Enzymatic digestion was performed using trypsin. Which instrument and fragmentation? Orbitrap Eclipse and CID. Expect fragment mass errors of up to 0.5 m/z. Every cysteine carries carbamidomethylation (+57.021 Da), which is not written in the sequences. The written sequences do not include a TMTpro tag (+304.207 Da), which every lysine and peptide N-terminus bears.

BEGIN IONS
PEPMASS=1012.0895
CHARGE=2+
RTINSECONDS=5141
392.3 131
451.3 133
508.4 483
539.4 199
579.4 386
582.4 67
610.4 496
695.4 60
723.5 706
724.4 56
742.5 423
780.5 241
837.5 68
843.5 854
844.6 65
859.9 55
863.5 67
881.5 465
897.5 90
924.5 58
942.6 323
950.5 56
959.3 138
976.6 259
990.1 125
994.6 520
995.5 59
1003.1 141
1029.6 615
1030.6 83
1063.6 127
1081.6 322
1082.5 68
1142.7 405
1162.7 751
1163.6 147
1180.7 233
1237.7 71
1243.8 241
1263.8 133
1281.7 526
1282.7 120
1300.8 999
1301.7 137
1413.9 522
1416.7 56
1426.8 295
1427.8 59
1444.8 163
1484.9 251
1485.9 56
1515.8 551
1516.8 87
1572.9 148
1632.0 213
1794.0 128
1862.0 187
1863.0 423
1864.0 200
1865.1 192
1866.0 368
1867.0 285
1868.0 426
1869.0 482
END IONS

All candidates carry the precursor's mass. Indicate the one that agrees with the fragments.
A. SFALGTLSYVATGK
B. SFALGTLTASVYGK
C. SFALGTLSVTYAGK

C, i.e. SFALGTLSVTYAGK.

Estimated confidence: 0.99
Annotation: 392.3 b(1)+, 451.3 y(1)+, 508.4 y(2)+, 539.4 b(2)+, 579.4 y(3)+, 582.4 a(3)+, 610.4 b(3)+, 695.4 a(4)+, 723.5 b(4)+, 742.5 y(4)+, 780.5 b(5)+, 843.5 y(5)+, 844.6 y(5)+ isotope, 863.5 b(6)-H2O+, 881.5 b(6)+, 924.5 y(6)-H2O+, 942.6 y(6)+, 976.6 b(7)-H2O+, 994.6 b(7)+, 995.5 b(7)+ isotope, 1003.1 precursor-H2O++, 1029.6 y(7)+, 1030.6 y(7)+ isotope, 1063.6 b(8)-H2O+, 1081.6 b(8)+, 1082.5 b(8)+ isotope, 1142.7 y(8)+, 1162.7 b(9)-H2O+, 1163.6 b(9)-H2O+ isotope, 1180.7 b(9)+, 1243.8 y(9)+, 1263.8 b(10)-H2O+, 1281.7 b(10)+, 1300.8 y(10)+, 1301.7 y(10)+ isotope, 1413.9 y(11)+, 1426.8 b(11)-H2O+, 1427.8 b(11)-H2O+ isotope, 1444.8 b(11)+, 1484.9 y(12)+, 1485.9 y(12)+ isotope, 1515.8 b(12)+, 1516.8 b(12)+ isotope, 1572.9 b(13)+, 1632.0 y(13)+